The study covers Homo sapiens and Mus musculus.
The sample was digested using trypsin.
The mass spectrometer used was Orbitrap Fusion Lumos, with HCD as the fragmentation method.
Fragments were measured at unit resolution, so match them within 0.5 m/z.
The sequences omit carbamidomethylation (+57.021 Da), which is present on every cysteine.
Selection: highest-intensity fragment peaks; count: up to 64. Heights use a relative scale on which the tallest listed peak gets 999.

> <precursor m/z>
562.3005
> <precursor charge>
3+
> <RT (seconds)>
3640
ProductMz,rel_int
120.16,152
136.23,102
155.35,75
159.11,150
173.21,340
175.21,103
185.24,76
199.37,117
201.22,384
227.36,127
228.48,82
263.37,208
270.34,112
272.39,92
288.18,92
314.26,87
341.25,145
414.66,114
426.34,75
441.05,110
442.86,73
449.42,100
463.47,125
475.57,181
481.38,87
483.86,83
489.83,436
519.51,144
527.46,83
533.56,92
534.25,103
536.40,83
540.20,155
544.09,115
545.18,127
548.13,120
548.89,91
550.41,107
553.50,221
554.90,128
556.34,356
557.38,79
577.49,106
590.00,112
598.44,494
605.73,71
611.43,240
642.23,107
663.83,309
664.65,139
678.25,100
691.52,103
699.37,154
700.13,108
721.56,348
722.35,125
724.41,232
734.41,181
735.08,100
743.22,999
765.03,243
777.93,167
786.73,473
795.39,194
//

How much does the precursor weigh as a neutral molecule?
Computed: 1683.880 Da. Method: (m/z − 1.00728) × 3.

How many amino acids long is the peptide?
Residue count: 16.

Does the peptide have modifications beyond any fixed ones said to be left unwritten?
Yes, the peptide bears carbamylation on K9.

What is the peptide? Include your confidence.
LSSAMSAAK(+43.01)AIADHIR
Estimated confidence: 0.90

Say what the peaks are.
175.21 is y1 | 540.20 is y4 | 611.43 is y5 | 724.41 is y6 | 795.39 is y7 | 483.86 is y8²⁺ | 519.51 is y9²⁺ | 554.90 is y10²⁺ | 598.44 is y11²⁺ | 663.83 is y12²⁺ | 442.86 is y12³⁺ | 743.22 is y14²⁺ | 786.73 is y15²⁺ | 201.22 is b2 | 481.38 is b10²⁺ | 173.21 is a2 | 288.18 is y2 or b3 | 699.37 is y13²⁺ or b14²⁺ | 556.34 is prec-H2O³⁺

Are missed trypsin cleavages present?
Zero.

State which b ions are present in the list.
b2 and b10.